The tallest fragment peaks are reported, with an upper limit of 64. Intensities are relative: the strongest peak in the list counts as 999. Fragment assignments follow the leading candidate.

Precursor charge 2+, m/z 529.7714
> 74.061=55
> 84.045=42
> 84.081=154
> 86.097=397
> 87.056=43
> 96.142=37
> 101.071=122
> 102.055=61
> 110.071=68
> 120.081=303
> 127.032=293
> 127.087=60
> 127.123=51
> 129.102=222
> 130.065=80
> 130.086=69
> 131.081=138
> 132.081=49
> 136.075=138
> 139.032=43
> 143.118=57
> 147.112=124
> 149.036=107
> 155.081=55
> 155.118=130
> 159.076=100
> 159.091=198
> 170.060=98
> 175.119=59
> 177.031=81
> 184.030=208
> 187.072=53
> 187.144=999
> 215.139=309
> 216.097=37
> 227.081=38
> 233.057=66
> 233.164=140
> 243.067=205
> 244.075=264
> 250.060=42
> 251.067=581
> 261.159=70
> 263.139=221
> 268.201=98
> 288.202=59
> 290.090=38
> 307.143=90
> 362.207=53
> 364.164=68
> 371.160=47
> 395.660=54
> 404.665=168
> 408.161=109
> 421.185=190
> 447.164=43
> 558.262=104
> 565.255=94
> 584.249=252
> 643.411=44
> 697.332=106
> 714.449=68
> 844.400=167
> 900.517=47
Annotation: 74.061 = a1, 84.081 = Imm-K-NH3, 86.097 = Imm-L/I, 120.081 = Imm-F, 129.102 = y1-H2O, 130.086 = y1-NH3, 136.075 = Imm-Y, 147.112 = y1, 187.144 = a2, 215.139 = b2, 307.143 = y2, 362.207 = b3, 364.164 = y3, 421.185 = y4, 584.249 = y5, 697.332 = y6, 844.400 = y7
Proposed peptide: TLFLYGGC(+57.02)K
Estimated probability: 99%
Calculated mass: 1057.5267 Da | Mass error: +1.5 ppm | Share of listed intensity explained: 43% | Cleavages seen: 7 of 8 | Cleavage: one end was not made by the enzyme | Order not shown by the fragments: T1-L2

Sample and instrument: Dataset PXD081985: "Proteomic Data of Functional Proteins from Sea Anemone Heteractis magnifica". Sample details: organism: Heteractis magnifica; material: tentacle tissue. Enzymatic digestion was performed using trypsin. MS instrument: Q Exactive | fragmentation: HCD.